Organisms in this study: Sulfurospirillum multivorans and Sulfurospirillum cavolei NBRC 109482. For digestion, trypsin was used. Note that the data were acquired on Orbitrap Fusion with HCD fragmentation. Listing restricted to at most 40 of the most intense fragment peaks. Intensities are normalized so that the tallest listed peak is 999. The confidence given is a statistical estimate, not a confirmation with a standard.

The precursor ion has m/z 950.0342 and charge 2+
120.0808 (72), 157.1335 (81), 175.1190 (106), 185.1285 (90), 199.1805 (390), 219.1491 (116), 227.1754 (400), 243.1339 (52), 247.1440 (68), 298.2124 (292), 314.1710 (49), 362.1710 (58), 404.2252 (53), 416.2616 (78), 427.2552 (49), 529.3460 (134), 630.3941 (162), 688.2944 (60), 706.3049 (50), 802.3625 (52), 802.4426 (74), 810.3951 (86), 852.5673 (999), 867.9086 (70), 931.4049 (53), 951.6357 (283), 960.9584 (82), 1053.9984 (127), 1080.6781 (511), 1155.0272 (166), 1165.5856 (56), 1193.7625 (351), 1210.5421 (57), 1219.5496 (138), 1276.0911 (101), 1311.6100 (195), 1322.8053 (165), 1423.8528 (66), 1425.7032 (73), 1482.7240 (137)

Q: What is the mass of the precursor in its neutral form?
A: The expression (m/z − 1.00728) × 2 evaluates to 1898.054 Da.

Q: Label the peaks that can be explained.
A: 852.5673 -> y7, 1080.6781 -> y9, 1193.7625 -> y10, 951.6357 -> y8, 1322.8053 -> y11, 529.3460 -> y4, 219.1491 -> a2, 175.1190 -> y1, 416.2616 -> y3, 120.0808 -> Imm-F, 247.1440 -> b2, 1423.8528 -> y12, 688.2944 -> b6-H2O, 362.1710 -> b3, 931.4049 -> b8-NH3, 243.1339 -> int EI, 802.3625 -> b7-NH3, 706.3049 -> b6

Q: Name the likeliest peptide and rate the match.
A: VFDNTEIEVPLIIQLR (prob. 99%)
Another precursor seems to contribute: ILALESDWSVDHGPYSEFGDLLTQR, 3+, precursor 950.13. Ions: 227.1754 -> b2, 298.2124 -> b3, 404.2252 -> y3, 630.3941 -> y5, 802.4426 -> y7, 1165.5856 -> y10, 1425.7032 -> y12, 1482.7240 -> y13